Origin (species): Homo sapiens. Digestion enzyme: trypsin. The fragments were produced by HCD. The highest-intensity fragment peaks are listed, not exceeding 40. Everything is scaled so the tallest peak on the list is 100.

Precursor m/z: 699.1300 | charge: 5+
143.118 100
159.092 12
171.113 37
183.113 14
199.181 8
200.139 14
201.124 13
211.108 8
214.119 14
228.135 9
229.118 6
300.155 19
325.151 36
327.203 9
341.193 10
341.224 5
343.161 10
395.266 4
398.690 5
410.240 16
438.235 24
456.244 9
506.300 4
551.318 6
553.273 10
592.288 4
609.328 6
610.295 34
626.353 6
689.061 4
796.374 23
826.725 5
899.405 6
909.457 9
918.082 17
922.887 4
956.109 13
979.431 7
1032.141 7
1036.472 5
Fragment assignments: a2 at 143.12; imm(W) at 159.09; b2 at 171.11; internal NL-28 at 200.14; internal EV-28 at 201.12; internal EV-18 at 211.11; internal VN at 214.12; internal NL at 228.14; internal EV at 229.12; b3 at 300.16; internal EVN-18 at 325.15; internal VNL at 327.20; y3 at 341.19; internal EVN at 343.16; y7^2+ at 398.69; internal IEVN at 456.24; y5 at 553.27; y6-18 at 592.29; b6-17 at 609.33; y6 at 610.30; b6 at 626.35; y7 at 796.37; y24^3+ at 899.41; y8 at 909.46; y26^3+ at 956.11
Potential peptides:
#1 GIEVNLLGSMESESWGHRGEEN(deam)GLLWGPDGHK 85%
Mods: deamidation on N22 | Elemental formula: C151H227N43O51S | Protein match: KN motif and ankyrin repeat domain-containing protein 4 (KANK4, Q5T7N3) | Protein positions: 431-462 | Species: Homo sapiens | Order taken from the database: G1-I2, V4-L6, L7-G8, S9-L24, P28-D29, G30-K32